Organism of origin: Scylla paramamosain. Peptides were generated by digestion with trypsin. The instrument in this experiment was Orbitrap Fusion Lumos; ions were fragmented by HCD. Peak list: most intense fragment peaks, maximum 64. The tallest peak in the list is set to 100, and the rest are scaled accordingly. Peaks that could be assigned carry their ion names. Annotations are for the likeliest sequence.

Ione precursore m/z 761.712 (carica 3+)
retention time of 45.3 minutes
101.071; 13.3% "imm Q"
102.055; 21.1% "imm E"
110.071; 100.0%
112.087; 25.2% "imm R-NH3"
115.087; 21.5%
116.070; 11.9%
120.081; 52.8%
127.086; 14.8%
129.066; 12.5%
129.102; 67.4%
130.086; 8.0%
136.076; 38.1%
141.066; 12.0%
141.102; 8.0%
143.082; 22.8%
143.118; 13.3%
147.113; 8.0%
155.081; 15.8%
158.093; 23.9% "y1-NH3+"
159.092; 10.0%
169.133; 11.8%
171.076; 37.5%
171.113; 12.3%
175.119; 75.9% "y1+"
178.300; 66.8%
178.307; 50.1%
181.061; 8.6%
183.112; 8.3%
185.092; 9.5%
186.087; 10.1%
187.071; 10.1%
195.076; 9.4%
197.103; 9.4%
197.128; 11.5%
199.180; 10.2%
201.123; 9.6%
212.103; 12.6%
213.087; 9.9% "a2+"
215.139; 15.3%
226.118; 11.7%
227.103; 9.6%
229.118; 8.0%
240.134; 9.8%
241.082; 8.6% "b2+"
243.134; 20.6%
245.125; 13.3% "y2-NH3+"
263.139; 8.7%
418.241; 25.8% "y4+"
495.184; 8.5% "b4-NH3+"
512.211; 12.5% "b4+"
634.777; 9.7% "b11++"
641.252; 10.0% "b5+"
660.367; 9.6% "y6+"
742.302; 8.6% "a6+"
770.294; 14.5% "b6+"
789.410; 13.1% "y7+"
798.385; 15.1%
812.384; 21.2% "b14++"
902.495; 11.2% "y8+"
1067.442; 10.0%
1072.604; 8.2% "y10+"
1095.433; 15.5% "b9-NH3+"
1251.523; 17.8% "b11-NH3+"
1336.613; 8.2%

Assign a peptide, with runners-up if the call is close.
  [Gln->pyro-Glu]-QERDEEGREVGILEIEGVSR [99%]

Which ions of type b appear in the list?
b2, b4, b5, b6, b11 and b14.